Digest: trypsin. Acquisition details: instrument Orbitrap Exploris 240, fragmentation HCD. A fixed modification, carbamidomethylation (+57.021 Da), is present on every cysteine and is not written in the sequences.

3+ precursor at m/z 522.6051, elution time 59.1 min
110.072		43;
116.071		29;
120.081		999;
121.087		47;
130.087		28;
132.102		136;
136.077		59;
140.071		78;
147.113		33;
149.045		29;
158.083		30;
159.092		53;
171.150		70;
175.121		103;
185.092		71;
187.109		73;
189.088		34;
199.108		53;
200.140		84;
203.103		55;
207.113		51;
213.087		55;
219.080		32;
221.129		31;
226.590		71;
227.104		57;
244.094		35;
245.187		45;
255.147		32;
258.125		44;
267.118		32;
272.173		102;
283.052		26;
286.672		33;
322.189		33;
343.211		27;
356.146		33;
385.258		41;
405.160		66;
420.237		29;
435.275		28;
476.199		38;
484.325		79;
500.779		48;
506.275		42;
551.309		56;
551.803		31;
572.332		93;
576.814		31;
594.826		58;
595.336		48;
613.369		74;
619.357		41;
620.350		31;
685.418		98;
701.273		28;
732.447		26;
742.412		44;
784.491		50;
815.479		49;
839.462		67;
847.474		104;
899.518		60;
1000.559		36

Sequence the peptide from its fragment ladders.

With a charge of 3+, the precursor at m/z 522.6051 amounts to 1564.793 Da as a neutral molecule.

y-ion series, C-terminus onward, starting at 19.018 (water plus a proton):
y1 175.121: +156.103 = R
y2 322.189: +147.068 = F
y3 435.275: +113.086 = L/I
y4 572.332: +137.057 = H
y5 685.418: +113.086 = L/I
y6 784.491: +99.073 = V
y7 899.518: +115.027 = D
y8 1000.559: +101.041 = T
Delta mass, final y ion to intact peptide (MH+): 565.24 = a gap (residues unknown)

These steps get as far as [565.24]TDVLHLFR, leaving the gaps open. Mass does not tell L from I, so L stands for either.

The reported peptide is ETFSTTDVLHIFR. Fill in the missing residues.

Gap 565.24 -> ETFST (565.238)
The peptide's calculated mass is 1564.789 Da.

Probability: 99%
Ion assignments:
* 110.072 = imm. H
* 120.081 = imm. F
* 175.121 = y1
* 189.088 = internal ST
* 203.103 = a2
* 213.087 = b2-H2O
* 286.672 = y4^2+
* 322.189 = y2
* 343.211 = y5^2+
* 435.275 = y3
* 500.779 = y8^2+
* 551.309 = y9^2+
* 572.332 = y4
* 594.826 = y10^2+
* 685.418 = y5
* 784.491 = y6
* 899.518 = y7
* 1000.559 = y8
Apparently also in the isolation window: VVDLLAPYR (2+), giving y4 506.275, y5 619.357, y6 732.447, y7 847.474